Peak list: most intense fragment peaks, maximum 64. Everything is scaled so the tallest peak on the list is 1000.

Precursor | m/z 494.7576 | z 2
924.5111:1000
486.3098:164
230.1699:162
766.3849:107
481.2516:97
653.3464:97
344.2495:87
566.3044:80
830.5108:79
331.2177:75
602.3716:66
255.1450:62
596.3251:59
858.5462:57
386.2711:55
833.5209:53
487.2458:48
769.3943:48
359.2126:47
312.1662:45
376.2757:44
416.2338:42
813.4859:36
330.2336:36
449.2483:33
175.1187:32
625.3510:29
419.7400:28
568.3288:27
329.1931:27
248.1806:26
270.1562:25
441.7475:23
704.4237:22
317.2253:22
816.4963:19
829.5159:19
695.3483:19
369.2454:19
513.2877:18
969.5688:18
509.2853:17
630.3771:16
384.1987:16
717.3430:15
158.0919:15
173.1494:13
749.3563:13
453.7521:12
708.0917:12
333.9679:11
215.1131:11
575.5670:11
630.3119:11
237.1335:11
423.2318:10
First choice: [TMT6plex]-EGPM[Oxidation]GPR (confidence 0.90)
PTMs: a TMT 6/10/11-plex tag on the N-terminus and oxidation on M4; Molecular formula: C38[13C]4H70N11[15N]O13S; Calculated mass: 987.5011 Da; Precursor mass error: -0.4 ppm; Backbone bonds with an ion: 6 of 6; Observed mass: 987.501 Da
Annotation:
158.09,y1-NH3
175.12,y1
230.17,tag ion
255.15,y2-NH3
312.17,y3-NH3
329.19,y3
331.22,a1
359.21,b1
416.23,b2
509.29,y5-CH4SO
513.29,b3
566.30,y6-CH4SO
596.33,b4-CH4SO
653.35,b5-CH4SO
717.34,b5

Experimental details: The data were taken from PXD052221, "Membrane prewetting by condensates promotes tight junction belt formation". The sample was sourced from Canis lupus familiaris. Conditions of this sample: strain: MDCK-II. Protease used: trypsin. For these measurements the instrument was Orbitrap Fusion Lumos.